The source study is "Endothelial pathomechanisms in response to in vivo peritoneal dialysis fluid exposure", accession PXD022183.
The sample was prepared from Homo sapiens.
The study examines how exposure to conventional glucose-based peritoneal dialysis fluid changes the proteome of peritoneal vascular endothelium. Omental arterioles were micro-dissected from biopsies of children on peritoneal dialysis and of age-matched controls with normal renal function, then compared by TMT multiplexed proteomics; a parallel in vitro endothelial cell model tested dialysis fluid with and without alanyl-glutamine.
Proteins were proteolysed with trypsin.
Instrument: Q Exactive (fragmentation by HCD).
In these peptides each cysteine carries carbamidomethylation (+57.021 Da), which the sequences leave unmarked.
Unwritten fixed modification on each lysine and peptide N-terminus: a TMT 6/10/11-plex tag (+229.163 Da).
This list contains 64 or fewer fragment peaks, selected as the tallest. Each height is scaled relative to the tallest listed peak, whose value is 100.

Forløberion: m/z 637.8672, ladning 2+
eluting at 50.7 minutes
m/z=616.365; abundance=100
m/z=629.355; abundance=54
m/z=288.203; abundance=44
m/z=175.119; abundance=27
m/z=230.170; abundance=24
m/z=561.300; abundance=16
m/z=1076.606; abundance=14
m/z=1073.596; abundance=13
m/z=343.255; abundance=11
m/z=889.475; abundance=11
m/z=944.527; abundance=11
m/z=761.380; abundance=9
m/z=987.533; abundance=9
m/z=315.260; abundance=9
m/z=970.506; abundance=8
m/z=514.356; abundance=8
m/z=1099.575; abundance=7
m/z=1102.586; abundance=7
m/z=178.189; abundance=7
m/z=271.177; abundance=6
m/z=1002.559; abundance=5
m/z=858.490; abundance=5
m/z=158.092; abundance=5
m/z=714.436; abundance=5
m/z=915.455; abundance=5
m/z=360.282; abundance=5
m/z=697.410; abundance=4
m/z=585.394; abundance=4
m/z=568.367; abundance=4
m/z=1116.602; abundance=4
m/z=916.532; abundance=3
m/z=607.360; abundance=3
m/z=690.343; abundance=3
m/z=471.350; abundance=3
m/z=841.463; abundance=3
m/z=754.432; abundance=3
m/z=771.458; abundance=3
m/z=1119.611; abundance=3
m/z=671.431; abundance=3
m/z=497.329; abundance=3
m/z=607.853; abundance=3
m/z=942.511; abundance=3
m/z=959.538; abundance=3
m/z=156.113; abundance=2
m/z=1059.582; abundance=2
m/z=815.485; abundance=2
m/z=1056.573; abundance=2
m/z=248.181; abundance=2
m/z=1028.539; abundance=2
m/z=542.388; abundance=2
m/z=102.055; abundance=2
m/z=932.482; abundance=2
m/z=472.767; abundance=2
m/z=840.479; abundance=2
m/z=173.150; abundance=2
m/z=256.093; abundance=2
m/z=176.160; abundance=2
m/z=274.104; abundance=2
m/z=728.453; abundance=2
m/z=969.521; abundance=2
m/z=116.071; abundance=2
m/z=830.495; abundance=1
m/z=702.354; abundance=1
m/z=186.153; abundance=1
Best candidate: INNSLSELR (0.98)
PTMs: only the fixed ones | Molecular formula: C51[13C]4H96N15[15N]O18 | Calculated monoisotopic mass: 1273.7193 Da | Precursor error: +0.4 ppm | Bonds covered: 5 of 8 | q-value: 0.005 | Observed mass: 1273.720 Da | Order not fixed by the main ion series: N2-L5
Ion assignments:
m/z=616.365; abundance=100; ion=n/a
m/z=629.355; abundance=54; ion=precursor-NH3 2+
m/z=288.203; abundance=44; ion=y2
m/z=175.119; abundance=27; ion=y1
m/z=230.170; abundance=24; ion=intact tag
m/z=561.300; abundance=16; ion=n/a
m/z=1076.606; abundance=14; ion=n/a
m/z=1073.596; abundance=13; ion=n/a
m/z=343.255; abundance=11; ion=b1
m/z=889.475; abundance=11; ion=n/a
m/z=944.527; abundance=11; ion=n/a
m/z=761.380; abundance=9; ion=n/a
m/z=987.533; abundance=9; ion=b7
m/z=315.260; abundance=9; ion=a1
m/z=970.506; abundance=8; ion=b7-NH3
m/z=514.356; abundance=8; ion=n/a
m/z=1099.575; abundance=7; ion=n/a
m/z=1102.586; abundance=7; ion=n/a
m/z=178.189; abundance=7; ion=n/a
m/z=271.177; abundance=6; ion=y2-NH3
m/z=1002.559; abundance=5; ion=n/a
m/z=858.490; abundance=5; ion=b6
m/z=158.092; abundance=5; ion=y1-NH3
m/z=714.436; abundance=5; ion=n/a
m/z=915.455; abundance=5; ion=y8-NH3
m/z=360.282; abundance=5; ion=n/a
m/z=697.410; abundance=4; ion=n/a
m/z=585.394; abundance=4; ion=n/a
m/z=568.367; abundance=4; ion=n/a
m/z=1116.602; abundance=4; ion=n/a
m/z=916.532; abundance=3; ion=n/a
m/z=607.360; abundance=3; ion=n/a
m/z=690.343; abundance=3; ion=n/a
m/z=471.350; abundance=3; ion=n/a
m/z=841.463; abundance=3; ion=b6-NH3
m/z=754.432; abundance=3; ion=b5-NH3
m/z=771.458; abundance=3; ion=b5
m/z=1119.611; abundance=3; ion=n/a
m/z=671.431; abundance=3; ion=n/a
m/z=497.329; abundance=3; ion=n/a
m/z=607.853; abundance=3; ion=n/a
m/z=942.511; abundance=3; ion=n/a
m/z=959.538; abundance=3; ion=a7
m/z=156.113; abundance=2; ion=n/a
m/z=1059.582; abundance=2; ion=n/a
m/z=815.485; abundance=2; ion=n/a
m/z=1056.573; abundance=2; ion=n/a
m/z=248.181; abundance=2; ion=n/a
m/z=1028.539; abundance=2; ion=n/a
m/z=542.388; abundance=2; ion=n/a
m/z=102.055; abundance=2; ion=E immonium
m/z=932.482; abundance=2; ion=y8
m/z=472.767; abundance=2; ion=n/a
m/z=840.479; abundance=2; ion=b6-H2O
m/z=173.150; abundance=2; ion=n/a
m/z=256.093; abundance=2; ion=n/a
m/z=176.160; abundance=2; ion=n/a
m/z=274.104; abundance=2; ion=n/a
m/z=728.453; abundance=2; ion=n/a
m/z=969.521; abundance=2; ion=b7-H2O
m/z=116.071; abundance=2; ion=n/a
m/z=830.495; abundance=1; ion=a6
m/z=702.354; abundance=1; ion=n/a
m/z=186.153; abundance=1; ion=n/a